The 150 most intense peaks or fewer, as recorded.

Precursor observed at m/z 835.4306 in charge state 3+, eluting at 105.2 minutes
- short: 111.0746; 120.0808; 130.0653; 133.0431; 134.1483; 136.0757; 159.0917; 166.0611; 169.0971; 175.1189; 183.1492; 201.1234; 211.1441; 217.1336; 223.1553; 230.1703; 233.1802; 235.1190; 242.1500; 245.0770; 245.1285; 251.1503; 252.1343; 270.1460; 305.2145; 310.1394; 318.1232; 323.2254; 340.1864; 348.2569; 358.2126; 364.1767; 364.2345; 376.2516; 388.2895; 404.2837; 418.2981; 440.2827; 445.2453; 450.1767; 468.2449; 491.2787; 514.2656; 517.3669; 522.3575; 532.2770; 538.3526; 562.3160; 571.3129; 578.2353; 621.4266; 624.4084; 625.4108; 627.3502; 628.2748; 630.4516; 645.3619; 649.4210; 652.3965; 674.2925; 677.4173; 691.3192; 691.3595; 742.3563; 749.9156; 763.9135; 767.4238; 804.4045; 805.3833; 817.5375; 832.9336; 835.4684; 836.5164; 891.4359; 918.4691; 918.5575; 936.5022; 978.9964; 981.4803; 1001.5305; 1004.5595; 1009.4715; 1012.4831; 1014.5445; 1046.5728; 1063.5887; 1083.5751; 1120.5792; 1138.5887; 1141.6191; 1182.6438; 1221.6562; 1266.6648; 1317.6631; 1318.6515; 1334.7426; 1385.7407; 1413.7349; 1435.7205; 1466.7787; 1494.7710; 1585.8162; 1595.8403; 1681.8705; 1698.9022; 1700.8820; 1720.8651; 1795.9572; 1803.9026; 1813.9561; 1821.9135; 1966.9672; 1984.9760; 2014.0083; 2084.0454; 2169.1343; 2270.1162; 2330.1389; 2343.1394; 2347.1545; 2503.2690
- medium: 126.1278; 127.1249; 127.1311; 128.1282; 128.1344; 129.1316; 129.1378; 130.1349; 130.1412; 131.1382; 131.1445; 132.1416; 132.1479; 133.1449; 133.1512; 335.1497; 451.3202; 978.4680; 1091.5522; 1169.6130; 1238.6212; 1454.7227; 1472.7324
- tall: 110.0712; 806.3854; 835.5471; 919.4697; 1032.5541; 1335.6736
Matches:
1. [TMTpro]-ADAEDLLHPFLSSILQDC[Carbamidomethyl]R (99%)
Calculated mass: 2503.2702 Da | Error: -0.1 ppm | Share of listed intensity explained: 75% | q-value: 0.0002
Peak assignments: H immonium at 110.07; H immonium 13C at 111.07; F immonium at 120.08; reporter ion at 126.13; reporter ion at 127.12; reporter ion at 127.13; reporter ion at 128.13; reporter ion at 128.13; reporter ion at 129.13; reporter ion at 129.14; reporter ion at 130.13; reporter ion at 130.14; reporter ion at 131.14; reporter ion at 131.14; reporter ion at 132.14; reporter ion at 132.15; C(cam) immonium at 133.04; reporter ion at 133.14; reporter ion at 133.15; reporter ion at 134.15; y(1) at 175.12; int. LS at 201.12; int. PF-28 at 217.13; int. LH-28 at 223.16; int. HP at 235.12; int. LQ at 242.15; int. ED at 245.08; int. PF at 245.13; int. LH at 251.15; whole tag at 305.21; y(2)-17 at 318.12; y(2) at 335.15; a(1) at 348.26; int. PFL at 358.21; int. LLH at 364.23; b(1) at 376.25; int. PFLS at 445.25; y(3) at 450.18; b(2) at 491.28; int. PFLSS at 532.28; b(3) at 562.32; y(4) at 578.24; int. PFLSSI at 645.36; y(5)-17 at 674.29; y(5) at 691.32; b(4) at 691.36; b(11)^2 at 763.91; y(6) at 804.40; b(5) at 806.39; y(7) at 891.44; b(6) at 919.47; y(8) at 978.47; a(7) at 1004.56; b(7)-18 at 1014.54; b(7) at 1032.55; y(9) at 1091.55; a(8) at 1141.62; b(8) at 1169.61; y(10) at 1238.62; b(9) at 1266.66; y(11)-18 at 1317.66; y(11)-17 at 1318.65; y(11) at 1335.67; a(10) at 1385.74; b(10) at 1413.73; y(12)-18 at 1454.72; y(12) at 1472.73; y(13) at 1585.82; b(12)-18 at 1595.84; y(14)-17 at 1681.87; y(14) at 1698.90; b(13) at 1700.88; b(14)-18 at 1795.96; b(14) at 1813.96; y(17) at 2014.01

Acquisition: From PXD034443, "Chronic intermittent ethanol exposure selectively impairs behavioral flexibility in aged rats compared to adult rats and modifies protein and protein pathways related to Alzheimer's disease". Organism(s): Rattus norvegicus. Conditions of this sample: material: hippocampus; time: young adult (8 weeks old at start); tmt mix: ethanol gavage and water gavage rats; fraction: 7. Protease used: trypsin. Instrument for these spectra: Q Exactive HF.